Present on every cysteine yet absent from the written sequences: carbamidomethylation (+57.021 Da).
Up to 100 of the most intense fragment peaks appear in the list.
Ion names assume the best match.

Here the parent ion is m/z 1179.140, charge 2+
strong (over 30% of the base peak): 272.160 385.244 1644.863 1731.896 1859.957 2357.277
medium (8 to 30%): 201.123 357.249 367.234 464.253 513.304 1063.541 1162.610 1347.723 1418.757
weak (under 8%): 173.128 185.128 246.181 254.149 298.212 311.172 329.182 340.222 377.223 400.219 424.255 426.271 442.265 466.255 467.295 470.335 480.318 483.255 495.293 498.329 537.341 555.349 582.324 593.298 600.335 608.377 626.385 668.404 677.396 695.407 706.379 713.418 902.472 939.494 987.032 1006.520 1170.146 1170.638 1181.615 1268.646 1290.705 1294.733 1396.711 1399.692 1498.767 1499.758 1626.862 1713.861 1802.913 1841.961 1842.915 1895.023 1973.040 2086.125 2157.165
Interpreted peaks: 173.128: a2, 185.128: int(IA), 201.123: b2, 246.181: y2, 254.149: b3-H2O, 272.160: b3, 298.212: int(IAL), 329.182: int(IGAS), 357.249: a4, 367.234: b4-H2O, 377.223: y3, 385.244: b4, 464.253: y4, 470.335: a5, 480.318: b5-H2O, 483.255: int(PEAGK), 498.329: b5, 537.341: b6-H2O, 555.349: b6, 582.324: int(PEAGKV), 593.298: y5, 608.377: b7-H2O, 626.385: b7, 695.407: b8-H2O, 706.379: y6, 713.418: b8, 987.032: y20(2+), 1006.520: y9, 1063.541: y10, 1162.610: y11, 1170.146: precursor-H2O(2+), 1170.638: precursor-NH3(2+), 1290.705: y12, 1294.733: b14, 1347.723: y13, 1418.757: y14, 1626.862: y16-H2O, 1644.863: y16, 1731.896: y17, 1802.913: y18, 1841.961: y19-H2O, 1842.915: y19-NH3, 1859.957: y19, 1973.040: y20, 2086.125: y21, 2157.165: y22, 2357.277: precursor
Putative peptide: SIALIGASPEAGKVGNSVLESMVK (confidence 99%)
Mods: none; Formula: C102H177N27O34S; Calculated monoisotopic mass: 2356.2672 Da; Matched intensity: 91%; Taxon: Nitrososphaera viennensis; Precursor neutral mass: 2356.265 Da; Stretches of unproven order: S1-I2, P9-E10, N16-V18, V23-K24

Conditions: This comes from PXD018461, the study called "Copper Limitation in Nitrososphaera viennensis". The sample was taken from Nitrososphaera viennensis EN76. Experimental condition: strain: EN76; material: cells; treatment: copper limitation (TETA chelator); time: 13 days; extract: TRIzol protein extract. Digest: trypsin. Instrument used: Q Exactive Plus. Note that fragments of known charge are reported as if singly charged.